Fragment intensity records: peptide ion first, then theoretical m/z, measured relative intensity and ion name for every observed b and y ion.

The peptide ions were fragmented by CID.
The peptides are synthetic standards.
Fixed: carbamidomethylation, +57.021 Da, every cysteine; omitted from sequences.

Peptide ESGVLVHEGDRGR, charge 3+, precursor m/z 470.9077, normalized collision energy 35
175.12	25	y1
194.62	61	y3++
217.08	44	b2
232.14	8	y2
252.14	2	y4++
274.10	10	b3
280.65	116	y5++
345.17	122	y6++
361.70	31	b7++
373.17	91	b4
388.24	38	y3
413.70	581	y7++
426.22	92	b8++
454.73	97	b9++
463.23	497	y8++
486.26	28	b5
503.27	32	y4
512.24	13	b10++
519.78	999	y9++
560.29	17	y5
569.31	75	y10++
597.82	494	y11++
618.80	33	b12++
641.34	97	y12++
689.33	5	y6
722.38	30	b7
826.39	3	y7
851.43	6	b8

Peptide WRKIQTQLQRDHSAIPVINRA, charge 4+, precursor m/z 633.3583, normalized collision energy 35
195.46	1	b4+++
236.14	1	b3++
237.15	3	y4++
238.15	3	b5+++
246.16	2	y2
292.69	3	b4++
314.52	2	b7+++
335.21	373	y6++
343.19	13	b2
352.21	3	b8+++
360.20	24	y3
391.75	31	y7++
394.90	1	b9+++
398.22	7	y11+++
407.24	4	b6++
427.27	3	y8++
446.93	3	b10+++
450.25	7	y12+++
471.27	11	b7++
471.28	11	b3
473.28	172	y4
485.27	22	b11+++
527.81	19	b8++
530.96	71	b12+++
539.31	26	y10++
559.97	198	b13+++
572.35	150	y5
573.32	62	y15+++
583.65	972	b14+++
591.84	38	b9++
596.83	36	y11++
621.34	307	b15+++
649.69	10	y17+++
653.69	45	b16+++
669.40	999	y6
674.88	22	y12++
686.72	66	b17+++
687.38	34	y18+++
712.43	17	b5
724.41	30	b18+++
727.40	79	b11++
730.08	29	y19+++
738.91	39	y13++
762.43	18	b19+++
782.12	19	y20+++
782.49	82	y7
795.93	50	b12++
813.47	14	b6
814.46	26	b20+++
839.45	21	b13++
853.53	35	y8
859.48	8	y15++
874.97	209	b14++
931.51	849	b15++
940.56	9	y9
941.53	6	b7
1030.57	1	y18++
1054.62	1	b8
1077.62	4	y10
1143.13	1	b19++
1172.67	2	y20++
1182.67	1	b9
1453.80	1	b11

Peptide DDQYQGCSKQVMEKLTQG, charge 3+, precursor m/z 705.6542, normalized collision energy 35
204.10	11	y2
231.06	29	b2
305.15	29	y3
338.19	27	y6++
359.12	100	b3
418.23	13	y4
453.24	41	y8++
517.27	89	y9++
522.18	105	b4
541.71	110	b9++
546.32	106	y5
581.32	78	y10++
605.74	462	b10++
650.24	250	b5
655.28	999	b11++
675.37	379	y6
720.80	142	b12++
733.36	287	y13++
785.32	201	b13++
797.39	208	y14++
806.41	675	y7
849.37	98	b14++
867.29	56	b7
878.92	369	y15++
905.48	412	y8
905.91	412	b15++
942.95	86	y16++
954.33	37	b8
956.43	651	b16++
1000.46	25	y17++
1033.53	84	y9
1082.42	44	b9
1161.63	15	y10
1210.48	50	b10
1248.66	2	y11
1309.55	30	b11
1440.59	3	b12
1569.63	11	b13

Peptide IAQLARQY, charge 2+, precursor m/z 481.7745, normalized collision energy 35
182.08	179	y1
185.13	220	b2
269.14	13	y4++
310.14	161	y2
313.19	630	b3
325.68	4	y5++
327.21	23	b6++
389.71	850	y6++
391.24	373	b7++
425.23	71	y7++
426.27	367	b4
466.24	434	y3
497.31	164	b5
537.28	999	y4
650.36	891	y5
653.41	413	b6
778.42	495	y6
781.47	410	b7
849.46	144	y7

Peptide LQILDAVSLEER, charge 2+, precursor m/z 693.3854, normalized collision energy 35
242.15	5	b2
366.70	1	y6++
402.22	1	y7++
459.73	1	y8++
468.32	48	b4
572.81	21	y10++
633.32	999	y5
636.84	45	y11++
654.38	126	b6
732.39	397	y6
753.45	360	b7
803.43	337	y7
840.48	85	b8
918.45	730	y8
953.57	61	b9
1031.54	703	y9
1082.61	42	b10
1144.62	761	y10
1211.65	20	b11
1272.68	2	y11

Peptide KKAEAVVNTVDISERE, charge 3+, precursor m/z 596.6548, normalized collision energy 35
217.11	3	y3++
229.14	5	b4++
257.20	6	b2
264.66	1	b5++
304.16	26	y2
314.19	14	b6++
317.16	14	y5++
328.23	7	b3
363.73	39	b7++
374.68	4	y6++
420.75	46	b8++
424.21	26	y7++
433.20	87	y3
457.28	45	b4
471.27	134	b9++
474.74	19	y8++
520.81	785	b10++
528.31	42	b5
531.76	46	y9++
578.32	168	b11++
581.29	40	y10++
627.38	140	b6
630.83	6	y11++
633.32	200	y5
634.86	244	b12++
666.34	6	y12++
678.38	123	b13++
726.45	142	b7
742.90	29	b14++
748.35	999	y6
766.38	17	y14++
820.95	207	b15++
830.43	104	y15++
840.49	63	b8
847.42	170	y7
941.54	62	b9
948.46	51	y8
1040.61	11	b10
1062.51	37	y9
1155.64	5	b11
1161.57	3	y10
1260.64	1	y11
1268.72	1	b12
1355.75	1	b13
1484.80	1	b14